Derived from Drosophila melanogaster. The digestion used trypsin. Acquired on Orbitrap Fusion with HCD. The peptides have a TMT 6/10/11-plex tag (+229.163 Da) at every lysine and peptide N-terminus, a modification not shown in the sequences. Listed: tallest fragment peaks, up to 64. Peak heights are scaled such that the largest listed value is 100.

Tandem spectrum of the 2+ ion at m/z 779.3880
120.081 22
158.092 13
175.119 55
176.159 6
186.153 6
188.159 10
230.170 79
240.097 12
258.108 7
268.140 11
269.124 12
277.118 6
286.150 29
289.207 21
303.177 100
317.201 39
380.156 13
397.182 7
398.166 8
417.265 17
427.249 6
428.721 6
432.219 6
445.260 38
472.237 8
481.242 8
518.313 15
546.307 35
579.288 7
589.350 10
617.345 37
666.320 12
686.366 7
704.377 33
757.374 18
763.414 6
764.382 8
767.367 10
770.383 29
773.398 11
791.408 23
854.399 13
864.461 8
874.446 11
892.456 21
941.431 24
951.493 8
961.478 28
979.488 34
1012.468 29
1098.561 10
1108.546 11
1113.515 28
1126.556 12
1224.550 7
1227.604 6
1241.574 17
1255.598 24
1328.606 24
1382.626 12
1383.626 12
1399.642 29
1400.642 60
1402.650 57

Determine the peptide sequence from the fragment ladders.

For the precursor at m/z 779.3880 in charge state 2+, the neutral mass is 1556.761 Da.

y-ion series, C-terminus onward, starting at 19.018 (water plus a proton):
y1 175.119: +156.101 = R
y2 303.177: +128.058 = Q
y3 432.219: +129.042 = E
y4 579.288: +147.069 = F
y5 666.320: +87.032 = S
y6 767.367: +101.047 = T
y7 854.399: +87.032 = S
y8 941.431: +87.032 = S
y9 1012.468: +71.037 = A
y10 1113.515: +101.047 = T
y11 1241.574: +128.059 = Q
From the last y ion up to MH+: 316.19 = S with the terminal +229.16

b-ion ladder, read starting at the N-terminus, from a single proton (1.007):
b1 317.201: +316.194 = S with the terminal +229.16
b2 445.260: +128.059 = Q
b3 546.307: +101.047 = T
b4 617.345: +71.038 = A
b5 704.377: +87.032 = S
b6 791.408: +87.031 = S
b7 892.456: +101.048 = T
b8 979.488: +87.032 = S
b9 1126.556: +147.068 = F
b10 1255.598: +129.042 = E
Beyond the last b ion, up to the whole peptide (MH+, less water): 284.16 = possibly Q + R (order not shown)

Peptide: SQTASSTSFEQR | calculated mass: 1556.763 Da.

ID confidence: 99%
Fragment ions: 120.081 imm. F, 158.092 y1-NH3, 175.119 y1, 230.170 intact tag, 240.097 int. EQ-H2O, 258.108 int. EQ, 277.118 int. FE, 286.150 y2-NH3, 289.207 a1, 303.177 y2, 317.201 b1, 417.265 a2, 427.249 b2-H2O, 432.219 y3, 445.260 b2, 518.313 a3, 546.307 b3, 579.288 y4, 589.350 a4, 617.345 b4, 666.320 y5, 686.366 b5-H2O, 704.377 b5, 763.414 a6, 767.367 y6, 770.383 precursor-H2O²⁺, 773.398 b6-H2O, 791.408 b6, 854.399 y7, 864.461 a7, 874.446 b7-H2O, 892.456 b7, 941.431 y8, 951.493 a8, 961.478 b8-H2O, 979.488 b8, 1012.468 y9, 1098.561 a9, 1108.546 b9-H2O, 1113.515 y10, 1126.556 b9, 1224.550 y11-NH3, 1227.604 a10, 1241.574 y11, 1255.598 b10